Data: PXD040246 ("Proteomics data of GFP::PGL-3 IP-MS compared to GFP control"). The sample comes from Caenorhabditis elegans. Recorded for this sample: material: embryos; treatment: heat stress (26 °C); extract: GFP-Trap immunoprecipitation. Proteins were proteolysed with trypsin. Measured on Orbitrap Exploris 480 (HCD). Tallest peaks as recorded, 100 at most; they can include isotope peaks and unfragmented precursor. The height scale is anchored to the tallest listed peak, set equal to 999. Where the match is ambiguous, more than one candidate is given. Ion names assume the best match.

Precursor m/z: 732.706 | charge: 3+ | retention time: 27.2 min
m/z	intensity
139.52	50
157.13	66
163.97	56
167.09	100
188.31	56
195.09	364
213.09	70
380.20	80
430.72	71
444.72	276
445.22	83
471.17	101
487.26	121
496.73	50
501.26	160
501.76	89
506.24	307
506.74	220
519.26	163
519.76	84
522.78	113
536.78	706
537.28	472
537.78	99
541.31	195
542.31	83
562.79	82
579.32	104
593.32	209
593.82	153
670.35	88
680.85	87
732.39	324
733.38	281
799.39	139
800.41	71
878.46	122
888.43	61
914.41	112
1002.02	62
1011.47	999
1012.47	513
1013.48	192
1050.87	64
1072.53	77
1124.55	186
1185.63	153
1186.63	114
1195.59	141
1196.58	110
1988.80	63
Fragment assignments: 541.31 (y5+); 670.35 (y6+); 799.39 (y7+); 914.41 (y8+); 1011.47 (y9+); 506.24 (y9++); 1124.55 (y10+); 562.79 (y10++); 1195.59 (y11+); 195.09 (b2+); 380.20 (b4+); 888.43 (b8+); 444.72 (b8++); 501.26 (b9++); 1072.53 (b10+); 536.78 (b10++); 1185.63 (b11+); 593.32 (b11++); 167.09 (a2+); 213.09 (int(PD)); 471.17 (int(PDEE)); 445.22 (b8++ 13C); 501.76 (b9++ 13C); 506.74 (y9++ 13C); 537.28 (b10++ 13C); 537.78 (b10++ 13C2); 542.31 (y5+ 13C); 593.82 (b11++ 13C); 1012.47 (y9+ 13C); 1013.48 (y9+ 13C2); 1186.63 (b11+ 13C); 1196.58 (y11+ 13C)
Plausible peptides:
* GHGKLEHEIALPDEEPTAPR, probability 99%
Modifications: none
Molecular formula: C95H150N28O32
Calculated monoisotopic mass: 2195.0971 Da
Intensity explained: 77%
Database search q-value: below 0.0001
Protein: Ubiquitin carboxyl-terminal hydrolase (usp-5, A0A8D9I6U5)
Position in protein: 570-589
Species: Caenorhabditis elegans